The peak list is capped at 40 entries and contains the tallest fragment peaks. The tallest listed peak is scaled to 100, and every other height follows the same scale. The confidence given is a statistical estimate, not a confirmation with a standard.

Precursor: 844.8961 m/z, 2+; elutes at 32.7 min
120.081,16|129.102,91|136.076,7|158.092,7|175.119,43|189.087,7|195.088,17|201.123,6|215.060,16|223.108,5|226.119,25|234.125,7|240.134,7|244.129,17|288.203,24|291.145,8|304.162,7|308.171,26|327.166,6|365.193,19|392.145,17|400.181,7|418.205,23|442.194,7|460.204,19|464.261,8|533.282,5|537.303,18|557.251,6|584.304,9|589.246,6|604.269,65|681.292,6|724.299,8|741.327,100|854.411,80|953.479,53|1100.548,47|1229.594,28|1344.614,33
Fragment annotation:
175.119 y1
304.162 y2
418.205 y3
604.269 y5
741.327 y6
854.411 y7
953.479 y8
1100.548 y9
1229.594 y10
1344.614 y11
460.204 b4
589.246 b5
158.092 y1-NH3
724.299 y6-NH3
327.166 b3-H2O
442.194 b4-H2O
189.087 a2
195.088 internal HG
244.129 internal KD
308.171 internal LHG
392.145 internal DEF
120.081 F immonium
Possible sequences:
1. SEKDEFVLHGENER 99%
PTMs: none
Intensity explained: 70%
Cleavages seen: 10 of 13

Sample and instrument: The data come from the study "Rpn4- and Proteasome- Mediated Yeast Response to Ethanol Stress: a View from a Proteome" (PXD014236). Sample from Saccharomyces cerevisiae. Cleavage enzyme: trypsin. Mass spectrometer: Q Exactive HF.